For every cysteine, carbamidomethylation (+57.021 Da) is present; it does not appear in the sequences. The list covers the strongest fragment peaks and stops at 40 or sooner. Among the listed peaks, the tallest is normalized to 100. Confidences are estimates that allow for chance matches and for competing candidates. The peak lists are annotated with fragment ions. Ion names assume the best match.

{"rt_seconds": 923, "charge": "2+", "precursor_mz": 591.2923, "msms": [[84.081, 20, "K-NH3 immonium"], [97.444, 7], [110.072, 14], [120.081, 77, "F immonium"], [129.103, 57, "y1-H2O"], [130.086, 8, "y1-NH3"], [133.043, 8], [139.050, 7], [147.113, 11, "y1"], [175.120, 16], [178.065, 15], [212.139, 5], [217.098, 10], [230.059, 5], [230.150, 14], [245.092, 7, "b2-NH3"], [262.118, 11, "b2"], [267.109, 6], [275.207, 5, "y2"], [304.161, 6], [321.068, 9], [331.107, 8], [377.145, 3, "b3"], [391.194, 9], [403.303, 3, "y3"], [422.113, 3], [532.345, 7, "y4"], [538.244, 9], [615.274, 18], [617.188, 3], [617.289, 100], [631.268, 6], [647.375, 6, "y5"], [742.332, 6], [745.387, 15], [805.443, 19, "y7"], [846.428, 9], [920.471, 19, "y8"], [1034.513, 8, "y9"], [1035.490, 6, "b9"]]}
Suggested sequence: FNDGTDEKKK
Reliability: very high
Modified residues: none | Formula: C50H80N14O19 | Theoretical neutral mass: 1180.5724 Da | Protein match: ATP synthase F(1) complex subunit alpha, mitochondrial (Atp5f1a, Q03265) | Protein positions: 232-241

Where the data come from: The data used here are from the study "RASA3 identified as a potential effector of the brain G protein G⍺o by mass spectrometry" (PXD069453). Organism(s): Mus musculus. Experimental condition: material: whole brain lysate immunoprecipitate; treatment: anti-Gαo IP, GTPγS; dose: 100 µM nucleotide; extract: gel plug in-gel tryptic digest. The digest was prepared with trypsin. The instrument in this experiment was Q Exactive Plus; ions were fragmented by HCD.